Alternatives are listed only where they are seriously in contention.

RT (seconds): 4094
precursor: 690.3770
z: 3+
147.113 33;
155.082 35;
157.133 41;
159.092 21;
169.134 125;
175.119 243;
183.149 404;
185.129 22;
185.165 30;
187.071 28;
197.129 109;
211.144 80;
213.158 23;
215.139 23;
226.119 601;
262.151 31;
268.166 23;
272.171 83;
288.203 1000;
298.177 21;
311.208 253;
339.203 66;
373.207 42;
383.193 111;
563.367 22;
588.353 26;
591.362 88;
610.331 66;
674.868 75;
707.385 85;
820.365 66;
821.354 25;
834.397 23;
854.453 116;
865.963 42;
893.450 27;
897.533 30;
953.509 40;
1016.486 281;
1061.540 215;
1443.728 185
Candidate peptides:
#1 AGPLPLGDPAPADGRLPADLR, probability 0.90
Modifications: none
Chemical formula: C91H149N27O28
Calculated mass: 2068.1065 Da
Precursor mass error: +1.3 ppm
Matched intensity: 63%
Cleavages seen: 6 of 20
Neutral mass: 2068.109 Da
Order not shown by the fragments: A1-P3, P5-D8, P9-D13, G14-D19
Peak labels: 288.203 y2, 226.119 b3, 183.149 int PL-CO, 311.208 a4, 175.119 y1, 383.193 int PLGD, 211.144 int PL, 674.868 y13²⁺, 339.203 b4, 610.331 int PADGRL, 865.963 y17²⁺, 155.082 int GP, 897.533 y8, 187.071 int AD, 588.353 b7-H2O, 268.166 int GPL

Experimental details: The sample comes from Microbacterium sp. Sample conditions: strain: HG3. Proteolysis was carried out with trypsin. The mass spectrometer was Q Exactive HF.